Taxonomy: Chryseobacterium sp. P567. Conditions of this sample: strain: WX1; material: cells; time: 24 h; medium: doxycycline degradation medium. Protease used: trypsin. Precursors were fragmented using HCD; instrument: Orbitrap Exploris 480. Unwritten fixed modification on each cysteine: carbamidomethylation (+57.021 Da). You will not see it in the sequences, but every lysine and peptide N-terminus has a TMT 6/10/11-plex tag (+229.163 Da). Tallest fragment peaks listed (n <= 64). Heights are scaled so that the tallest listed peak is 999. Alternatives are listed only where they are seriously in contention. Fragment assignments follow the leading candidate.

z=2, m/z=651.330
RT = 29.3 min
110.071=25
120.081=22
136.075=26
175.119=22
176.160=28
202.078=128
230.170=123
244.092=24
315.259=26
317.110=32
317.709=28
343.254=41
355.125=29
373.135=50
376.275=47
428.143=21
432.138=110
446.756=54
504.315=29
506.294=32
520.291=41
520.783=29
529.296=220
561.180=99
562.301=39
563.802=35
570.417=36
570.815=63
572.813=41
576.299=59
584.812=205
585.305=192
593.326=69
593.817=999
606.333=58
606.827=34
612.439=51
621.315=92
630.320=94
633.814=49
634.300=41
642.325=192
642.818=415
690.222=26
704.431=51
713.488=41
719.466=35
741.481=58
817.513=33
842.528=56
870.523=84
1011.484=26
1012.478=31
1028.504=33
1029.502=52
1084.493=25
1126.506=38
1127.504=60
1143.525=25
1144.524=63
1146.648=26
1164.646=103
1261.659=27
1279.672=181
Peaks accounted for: -
Top candidate: no confident match
Measured neutral mass: 1300.645 Da